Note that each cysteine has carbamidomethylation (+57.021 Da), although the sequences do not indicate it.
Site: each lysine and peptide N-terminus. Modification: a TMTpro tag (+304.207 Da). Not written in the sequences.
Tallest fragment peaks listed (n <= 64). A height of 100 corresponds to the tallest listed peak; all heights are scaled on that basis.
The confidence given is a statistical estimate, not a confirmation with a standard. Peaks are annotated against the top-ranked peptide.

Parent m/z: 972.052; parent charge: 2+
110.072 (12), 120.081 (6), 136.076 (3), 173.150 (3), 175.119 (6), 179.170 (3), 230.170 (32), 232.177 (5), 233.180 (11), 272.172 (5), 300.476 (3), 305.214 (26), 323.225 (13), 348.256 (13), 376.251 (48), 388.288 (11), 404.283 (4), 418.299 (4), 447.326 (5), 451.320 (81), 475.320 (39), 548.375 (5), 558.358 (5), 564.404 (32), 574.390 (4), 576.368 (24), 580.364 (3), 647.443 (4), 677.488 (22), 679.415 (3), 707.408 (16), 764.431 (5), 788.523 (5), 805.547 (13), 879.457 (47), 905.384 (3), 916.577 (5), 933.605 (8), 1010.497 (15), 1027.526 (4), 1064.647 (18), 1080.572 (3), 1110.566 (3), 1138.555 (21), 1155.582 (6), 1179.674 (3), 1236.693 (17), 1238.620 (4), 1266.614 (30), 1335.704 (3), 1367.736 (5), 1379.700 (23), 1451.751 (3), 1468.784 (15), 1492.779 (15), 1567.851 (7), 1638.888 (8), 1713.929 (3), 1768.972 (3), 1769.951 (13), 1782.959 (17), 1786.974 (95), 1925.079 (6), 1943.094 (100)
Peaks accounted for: y1 (451.320) | y2 (564.404) | y3 (677.488) | y4 (805.547) | y5 (933.605) | y6 (1064.647) | y7 (1179.674) | y8 (1236.693) | y9 (1367.736) | y10 (1468.784) | y11 (1567.851) | b1 (376.251) | b2 (475.320) | b3 (576.368) | b4 (707.408) | b5 (764.431) | b6 (879.457) | b7 (1010.497) | b8 (1138.555) | b9 (1266.614) | b10 (1379.700) | b11 (1492.779) | y4-NH3 (788.523) | y5-NH3 (916.577) | y10-NH3 (1451.751) | b3-H2O (558.358) | a1 (348.256) | a2 (447.326) | a3 (548.375) | a4 (679.415) | a8 (1110.566) | a9 (1238.620) | p (1943.094) | whole tag (305.214)
Proposed peptide: AVTMGDMQQLLK
Confidence in the match: firm, 99%
Modified residues: only the fixed ones; Theoretical neutral mass: 1942.0877 Da; Matched intensity: 70%; Backbone bonds with an ion: 11 of 11; Precursor neutral mass: 1942.089 Da; Order not shown by the fragments: none

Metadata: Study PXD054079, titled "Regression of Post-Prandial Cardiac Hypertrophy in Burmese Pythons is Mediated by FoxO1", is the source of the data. Sample: Python bivittatus. The sample: material: heart ventricle tissue; mixed: pooled feeding timepoints (TMT multiplex). Protease: trypsin. Tandem mass spectra were obtained on Q Exactive HF-X. These are deconvoluted peaks, so an ion of higher charge, the precursor included, can appear at its 1+ m/z.